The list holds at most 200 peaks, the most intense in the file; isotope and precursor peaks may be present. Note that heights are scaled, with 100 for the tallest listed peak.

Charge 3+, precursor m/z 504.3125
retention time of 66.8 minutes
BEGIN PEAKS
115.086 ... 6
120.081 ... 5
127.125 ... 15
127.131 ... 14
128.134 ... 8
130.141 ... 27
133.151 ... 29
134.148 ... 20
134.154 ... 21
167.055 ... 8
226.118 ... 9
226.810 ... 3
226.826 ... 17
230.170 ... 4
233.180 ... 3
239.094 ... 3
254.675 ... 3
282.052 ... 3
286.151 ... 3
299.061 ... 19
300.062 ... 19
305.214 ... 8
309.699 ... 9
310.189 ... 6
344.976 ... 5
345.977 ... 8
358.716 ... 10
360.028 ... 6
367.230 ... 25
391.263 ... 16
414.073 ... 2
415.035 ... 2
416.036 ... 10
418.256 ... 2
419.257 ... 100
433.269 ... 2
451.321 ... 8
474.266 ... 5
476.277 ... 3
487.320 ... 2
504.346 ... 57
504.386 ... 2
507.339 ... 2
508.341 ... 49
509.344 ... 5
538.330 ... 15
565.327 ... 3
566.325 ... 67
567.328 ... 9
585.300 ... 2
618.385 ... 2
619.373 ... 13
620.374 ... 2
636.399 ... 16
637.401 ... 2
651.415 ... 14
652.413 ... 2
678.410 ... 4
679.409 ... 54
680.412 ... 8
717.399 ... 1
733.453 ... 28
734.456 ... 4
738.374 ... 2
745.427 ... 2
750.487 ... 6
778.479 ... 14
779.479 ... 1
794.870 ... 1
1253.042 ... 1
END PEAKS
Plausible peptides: {"[TMTpro]-NFLVPQGK[TMTpro]": "99%"}
Mods: a TMTpro tag on the N-terminus and a TMTpro tag on K8
Elemental formula: C58[13C]14H117N13[15N]4O17
Calculated mass: 1509.9164 Da
Precursor error: -0.5 ppm
Matched intensity: 74%
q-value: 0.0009
Measured neutral mass: 1509.916 Da
Residues the ladder does not order: none
Peaks accounted for: imm. F at 120.081; reporter at 127.125; reporter at 127.131; reporter at 128.134; reporter at 130.141; reporter at 133.151; reporter at 134.148; reporter at 134.154; int. PQ at 226.118; y2++ at 254.675; whole tag at 305.214; y3-NH3++ at 310.189; y4-NH3++ at 358.716; y4++ at 367.230; a1 at 391.263; b1 at 419.257; y1 at 451.321; y2 at 508.341; y2 iso1 at 509.344; a2 at 538.330; b2 at 566.325; b2 iso1 at 567.328; y3-H2O at 618.385; y3-NH3 at 619.373; y3-NH3 iso1 at 620.374; y3 at 636.399; y3 iso1 at 637.401; a3 at 651.415; a3 iso1 at 652.413; b3 at 679.409; b3 iso1 at 680.412; y4 at 733.453; y4 iso1 at 734.456; a4 at 750.487; b4 at 778.479; b4 iso1 at 779.479

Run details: The digest was prepared with trypsin. Acquired on Orbitrap Fusion Lumos.